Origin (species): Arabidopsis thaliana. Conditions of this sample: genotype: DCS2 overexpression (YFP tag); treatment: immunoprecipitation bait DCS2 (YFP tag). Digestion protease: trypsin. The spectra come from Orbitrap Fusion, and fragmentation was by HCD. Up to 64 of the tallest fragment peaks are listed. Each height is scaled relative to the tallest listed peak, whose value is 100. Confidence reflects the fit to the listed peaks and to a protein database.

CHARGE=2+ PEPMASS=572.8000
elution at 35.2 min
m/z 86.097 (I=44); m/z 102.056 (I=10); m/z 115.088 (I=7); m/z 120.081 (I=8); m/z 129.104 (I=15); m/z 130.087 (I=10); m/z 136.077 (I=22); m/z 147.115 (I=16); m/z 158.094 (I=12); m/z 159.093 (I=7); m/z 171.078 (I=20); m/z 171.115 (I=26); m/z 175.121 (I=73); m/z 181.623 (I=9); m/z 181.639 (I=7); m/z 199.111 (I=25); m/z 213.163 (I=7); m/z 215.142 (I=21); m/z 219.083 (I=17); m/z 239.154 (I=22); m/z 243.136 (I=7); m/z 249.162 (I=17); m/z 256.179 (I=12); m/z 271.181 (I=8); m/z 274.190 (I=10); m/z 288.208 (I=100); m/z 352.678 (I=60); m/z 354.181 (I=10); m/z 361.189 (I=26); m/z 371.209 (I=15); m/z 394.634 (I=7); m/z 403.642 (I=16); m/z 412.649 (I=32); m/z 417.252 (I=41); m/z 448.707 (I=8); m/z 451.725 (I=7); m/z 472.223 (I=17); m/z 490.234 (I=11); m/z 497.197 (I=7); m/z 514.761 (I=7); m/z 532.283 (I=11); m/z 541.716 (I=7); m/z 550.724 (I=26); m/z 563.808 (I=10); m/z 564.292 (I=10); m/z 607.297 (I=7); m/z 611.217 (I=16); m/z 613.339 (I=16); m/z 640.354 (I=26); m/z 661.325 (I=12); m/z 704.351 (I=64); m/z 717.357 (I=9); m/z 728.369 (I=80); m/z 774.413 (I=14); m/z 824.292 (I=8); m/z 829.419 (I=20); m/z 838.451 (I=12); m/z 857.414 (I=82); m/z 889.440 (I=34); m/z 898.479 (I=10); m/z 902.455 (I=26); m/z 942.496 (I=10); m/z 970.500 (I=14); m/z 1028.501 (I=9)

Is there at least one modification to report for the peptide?
No, none to report.

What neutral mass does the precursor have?
Taking the proton mass 1.00728 off the m/z and then multiplying by 2 gives 1143.585 Da.

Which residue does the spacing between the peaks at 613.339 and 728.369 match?
A difference of 115.030 is observed; it matches aspartate (D), residue mass 115.027.

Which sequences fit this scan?
1) VRDIEDEIR, probability 99%

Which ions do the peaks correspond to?
y2 at 288.208; b7 at 857.414; b6 at 728.369; y1 at 175.121; imm L/I at 86.097; y3 at 417.252; y7 at 889.440; b2-NH3 at 239.154; IE-CO internal at 215.142; a7 at 829.419; b5 at 613.339; b3 at 371.209; y6 at 774.413; b8 at 970.500; y5 at 661.325; b2 at 256.179; y1-NH3 at 158.094; y4 at 532.283; prec-H2O 2+ at 563.808; imm E at 102.056; prec-NH3 2+ at 564.292; b3-NH3 at 354.181; y2-NH3 at 271.181; IE internal at 243.136; y8-NH3 2+ at 514.761

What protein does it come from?
26S proteasome regulatory subunit 7 homolog A (RPT1A, Q9SSB5), residues 2 to 10.

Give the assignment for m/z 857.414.
For m/z 857.414, the assignment is b7: the first 7 residues (VRDIEDE), charge 1+.

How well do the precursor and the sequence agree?
Using the theoretical m/z of 572.8015, one obtains an error of -2.6 ppm.